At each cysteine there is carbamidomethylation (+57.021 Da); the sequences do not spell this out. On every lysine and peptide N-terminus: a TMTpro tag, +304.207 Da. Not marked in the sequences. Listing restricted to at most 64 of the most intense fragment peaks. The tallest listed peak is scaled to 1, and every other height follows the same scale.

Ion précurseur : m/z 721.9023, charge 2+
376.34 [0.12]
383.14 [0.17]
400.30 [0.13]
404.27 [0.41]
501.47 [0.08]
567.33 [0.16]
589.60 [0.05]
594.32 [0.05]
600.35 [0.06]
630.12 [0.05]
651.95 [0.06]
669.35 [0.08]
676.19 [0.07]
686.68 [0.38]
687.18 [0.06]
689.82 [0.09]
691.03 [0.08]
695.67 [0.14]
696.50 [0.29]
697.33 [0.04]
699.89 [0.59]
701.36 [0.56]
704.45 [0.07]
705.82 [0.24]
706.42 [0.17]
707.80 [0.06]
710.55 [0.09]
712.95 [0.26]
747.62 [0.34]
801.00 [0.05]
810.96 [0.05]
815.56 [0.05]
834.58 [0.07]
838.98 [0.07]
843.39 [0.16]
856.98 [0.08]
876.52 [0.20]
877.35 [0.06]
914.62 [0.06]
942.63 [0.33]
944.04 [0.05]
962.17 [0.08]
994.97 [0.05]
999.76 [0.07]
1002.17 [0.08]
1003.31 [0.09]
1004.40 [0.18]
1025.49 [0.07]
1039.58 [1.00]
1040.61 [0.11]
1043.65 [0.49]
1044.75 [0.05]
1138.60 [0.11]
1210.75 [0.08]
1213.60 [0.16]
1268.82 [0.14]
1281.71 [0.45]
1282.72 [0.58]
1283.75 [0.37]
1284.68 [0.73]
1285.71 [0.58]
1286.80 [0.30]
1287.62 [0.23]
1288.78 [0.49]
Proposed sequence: VYEFVTPGAR - 99%
Modifications: only the fixed ones
Chemical formula: C61[13C]7H104N14[15N]2O18
Precursor error: +0.7 ppm
Backbone bonds with an ion: 7 of 9
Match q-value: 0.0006
From protein: Interferon regulatory factor 3 (Irf3, P70671)
Position in protein: 106-115
Peak annotations: 376.34 -> a1 | 383.14 -> y4-NH3 | 400.30 -> y4 | 404.27 -> b1 | 501.47 -> y5 | 567.33 -> b2 | 600.35 -> y6 | 696.50 -> b3 | 697.33 -> b3 iso1 | 712.95 -> prec-H2O^2 | 747.62 -> y7 | 815.56 -> a4 | 843.39 -> b4 | 876.52 -> y8 | 877.35 -> y8 iso1 | 914.62 -> a5 | 942.63 -> b5 | 1025.49 -> b6-H2O | 1039.58 -> y9 | 1040.61 -> y9 iso1 | 1043.65 -> b6 | 1044.75 -> b6 iso1 | 1268.82 -> b9

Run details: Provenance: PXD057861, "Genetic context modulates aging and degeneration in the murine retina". Sample: Mus musculus. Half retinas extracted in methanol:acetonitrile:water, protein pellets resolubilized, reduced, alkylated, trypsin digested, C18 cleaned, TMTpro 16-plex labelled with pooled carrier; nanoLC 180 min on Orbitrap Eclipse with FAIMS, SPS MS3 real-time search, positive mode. Experimental condition: material: retina; mixed conditions: nine mouse strains at 4, 12 and 18 months, both sexes, plus pooled carrier channel. Protein digestion was performed with trypsin. Peptides were fragmented with CID and the spectra were recorded on Orbitrap Eclipse. Fragments were measured at unit resolution, so match them within 0.5 m/z.